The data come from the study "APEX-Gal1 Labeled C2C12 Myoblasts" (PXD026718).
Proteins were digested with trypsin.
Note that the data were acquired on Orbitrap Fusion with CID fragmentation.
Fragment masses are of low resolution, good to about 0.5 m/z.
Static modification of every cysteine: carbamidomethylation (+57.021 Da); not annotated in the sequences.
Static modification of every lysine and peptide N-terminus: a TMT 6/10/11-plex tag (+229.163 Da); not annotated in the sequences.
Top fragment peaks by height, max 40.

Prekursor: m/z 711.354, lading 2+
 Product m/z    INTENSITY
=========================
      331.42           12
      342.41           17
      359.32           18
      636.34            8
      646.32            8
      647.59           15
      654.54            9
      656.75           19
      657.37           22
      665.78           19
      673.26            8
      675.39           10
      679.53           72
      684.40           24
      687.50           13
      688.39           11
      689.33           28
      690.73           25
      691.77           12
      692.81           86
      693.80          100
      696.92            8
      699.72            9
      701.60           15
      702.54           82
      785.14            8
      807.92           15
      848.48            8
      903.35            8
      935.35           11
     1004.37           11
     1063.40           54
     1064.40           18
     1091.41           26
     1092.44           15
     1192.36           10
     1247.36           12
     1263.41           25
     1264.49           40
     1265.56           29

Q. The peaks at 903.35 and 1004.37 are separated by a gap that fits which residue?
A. Gap: 101.02 | Match: threonine (T) | Residue mass: 101.05

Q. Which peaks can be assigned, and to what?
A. 359.32 -> y3, 903.35 -> y8, 1004.37 -> y9, 1091.41 -> y10, 935.35 -> b7, 1063.40 -> b8, 1247.36 -> b10, 702.54 -> precursor-H2O²⁺, 1064.40 -> b8 isotope, 1092.44 -> y10 isotope

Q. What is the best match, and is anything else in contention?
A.
1. TSTGQCAQPSR (near certain, 99%)